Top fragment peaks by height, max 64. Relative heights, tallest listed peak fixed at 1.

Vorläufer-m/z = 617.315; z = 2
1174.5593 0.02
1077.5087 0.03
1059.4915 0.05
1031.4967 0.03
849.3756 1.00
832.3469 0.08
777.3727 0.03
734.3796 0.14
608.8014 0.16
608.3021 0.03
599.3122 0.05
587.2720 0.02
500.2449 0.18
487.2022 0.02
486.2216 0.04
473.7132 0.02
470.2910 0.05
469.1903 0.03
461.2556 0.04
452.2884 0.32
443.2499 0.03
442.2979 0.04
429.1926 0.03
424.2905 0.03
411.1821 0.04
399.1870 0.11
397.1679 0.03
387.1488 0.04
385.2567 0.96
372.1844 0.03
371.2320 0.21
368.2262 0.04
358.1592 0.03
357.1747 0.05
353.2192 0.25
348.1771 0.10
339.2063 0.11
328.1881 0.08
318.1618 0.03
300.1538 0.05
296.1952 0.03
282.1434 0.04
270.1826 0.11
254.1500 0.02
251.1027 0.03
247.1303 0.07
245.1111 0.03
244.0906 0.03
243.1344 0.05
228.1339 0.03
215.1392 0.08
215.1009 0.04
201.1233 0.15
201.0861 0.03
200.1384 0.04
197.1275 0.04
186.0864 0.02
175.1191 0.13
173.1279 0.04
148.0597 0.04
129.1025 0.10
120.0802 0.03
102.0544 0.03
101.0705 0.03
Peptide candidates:
* RVEDSFDPIR - 0.98
Elemental formula: C53H84N16O18; Monoisotopic mass: 1232.6149 Da; Intensity explained: 50%; Cleavages seen: 6 of 9; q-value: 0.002; Neutral mass: 1232.615 Da; Residues whose order the peaks leave open: V2-D4, F6-D7
Fragment assignments: {"175.12": "y1", "385.26": "y3", "734.38": "y6", "1077.51": "y9", "500.24": "b4", "587.27": "b5", "849.38": "b7", "473.71": "b8^2+", "1059.49": "b9", "368.23": "y3-NH3", "832.35": "b7-NH3", "608.30": "prec-H2O^2+", "608.80": "prec-NH3^2+", "102.05": "Imm-E", "120.08": "Imm-F"}

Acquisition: Recorded for this sample: organism: Desulfofundulus kuznetsovii; strain: TPOSR; material: cells; genotype: wild type; treatment: electron donor: butanol; dose: 5 mM; medium: sulfate basal medium with cobalt and vitamin B12; time: mid-exponential phase; setting: 55 °C. The digesting enzyme was trypsin. Instrument = Orbitrap Exploris 480; fragmentation = HCD.